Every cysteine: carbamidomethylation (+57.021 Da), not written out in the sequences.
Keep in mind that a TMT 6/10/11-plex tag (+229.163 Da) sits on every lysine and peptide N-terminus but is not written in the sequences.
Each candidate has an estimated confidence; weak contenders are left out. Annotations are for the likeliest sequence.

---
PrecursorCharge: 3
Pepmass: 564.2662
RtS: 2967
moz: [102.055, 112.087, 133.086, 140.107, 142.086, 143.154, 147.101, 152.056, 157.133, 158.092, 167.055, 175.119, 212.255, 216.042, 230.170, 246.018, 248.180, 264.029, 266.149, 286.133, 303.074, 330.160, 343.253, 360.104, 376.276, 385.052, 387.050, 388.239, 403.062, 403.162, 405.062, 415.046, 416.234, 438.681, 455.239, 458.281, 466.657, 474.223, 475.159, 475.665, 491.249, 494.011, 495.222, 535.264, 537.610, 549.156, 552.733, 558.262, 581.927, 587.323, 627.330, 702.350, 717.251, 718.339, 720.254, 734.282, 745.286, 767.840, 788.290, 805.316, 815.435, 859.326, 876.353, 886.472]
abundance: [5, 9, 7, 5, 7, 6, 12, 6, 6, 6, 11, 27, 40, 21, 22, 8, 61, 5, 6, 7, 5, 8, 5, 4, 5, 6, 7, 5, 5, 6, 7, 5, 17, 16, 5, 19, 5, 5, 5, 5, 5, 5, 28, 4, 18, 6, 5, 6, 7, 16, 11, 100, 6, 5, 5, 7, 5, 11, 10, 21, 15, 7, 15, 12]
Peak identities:
ion	m/z
y1 +R	175.119
y3 +CR	491.249
y4 +Y[Phospho]	734.282
y5 +A	805.316
y5²⁺	403.162
y6 +A	876.353
y6²⁺	438.681
y7²⁺ +L	495.222
y8²⁺ +D	552.733
b1 +L	343.253
b2 +D	458.281
b3 +E	587.323
b4 +D	702.350
b5 +L	815.435
b6 +A	886.472
y1-NH3	158.092
y3-NH3	474.223
y4-NH3	717.251
y5-NH3	788.290
y6-NH3	859.326
prec-H2O³⁺	558.262
int DED	360.104
imm(E)	102.055
imm(R-NH3)	112.087
imm(Y(ph))	216.042
whole tag	230.170
Peptide call: LDEDLAAY[Phospho]CRR
Confidence: 99%
Mods: phosphorylation on Y8
From protein: 2',3'-cyclic-nucleotide 3'-phosphodiesterase (CNP, P09543)
Location: 103-113
Organism: Homo sapiens
Order not shown by the fragments: C9-R10

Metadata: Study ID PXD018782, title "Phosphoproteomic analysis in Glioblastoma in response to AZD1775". The sample was sourced from Homo sapiens. Sample conditions: strain: patient-derived xenograft line GBM84; material: glioblastoma xenograft tumour tissue; health: glioblastoma; method: TMT6plex labelling. The proteins had been digested by trypsin. Precursor fragmentation: HCD.